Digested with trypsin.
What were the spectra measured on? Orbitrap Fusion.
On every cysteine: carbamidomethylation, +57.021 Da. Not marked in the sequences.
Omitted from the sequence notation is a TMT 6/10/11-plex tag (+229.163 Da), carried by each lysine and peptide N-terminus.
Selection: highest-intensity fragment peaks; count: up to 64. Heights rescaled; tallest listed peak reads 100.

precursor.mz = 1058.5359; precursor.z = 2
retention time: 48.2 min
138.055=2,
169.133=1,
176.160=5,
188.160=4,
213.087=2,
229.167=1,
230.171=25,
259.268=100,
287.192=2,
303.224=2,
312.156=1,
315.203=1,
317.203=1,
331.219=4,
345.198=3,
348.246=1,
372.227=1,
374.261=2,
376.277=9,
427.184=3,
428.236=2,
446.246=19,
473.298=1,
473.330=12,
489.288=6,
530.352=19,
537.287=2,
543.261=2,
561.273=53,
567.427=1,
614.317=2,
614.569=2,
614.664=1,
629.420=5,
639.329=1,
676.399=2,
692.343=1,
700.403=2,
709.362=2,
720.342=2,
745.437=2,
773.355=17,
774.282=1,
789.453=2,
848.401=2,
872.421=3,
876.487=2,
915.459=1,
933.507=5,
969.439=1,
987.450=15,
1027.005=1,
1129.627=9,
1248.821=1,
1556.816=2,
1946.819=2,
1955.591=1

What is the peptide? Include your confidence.
#1 TDDPDVDPVGSCVGPK - 0.99

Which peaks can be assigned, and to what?
213.087 is int(DP), 230.171 is cleaved tag, 303.224 is a1+, 312.156 is int(PDV), 331.219 is b1+, 376.277 is y1+, 427.184 is int(DPDV), 428.236 is b2-H2O+, 446.246 is b2+, 473.330 is y2+, 530.352 is y3+, 543.261 is b3-H2O+, 561.273 is b3+, 614.317 is y10-NH3++, 629.420 is y4+, 773.355 is b5+, 789.453 is y5+, 872.421 is b6+, 876.487 is y6+, 933.507 is y7+, 969.439 is b7-H2O+, 987.450 is b7+, 1129.627 is y9+

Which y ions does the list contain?
y1, y2, y3, y4, y5, y6, y7 and y9.

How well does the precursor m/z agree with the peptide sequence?
Error in ppm: +0.6 (calculated m/z 1058.5353).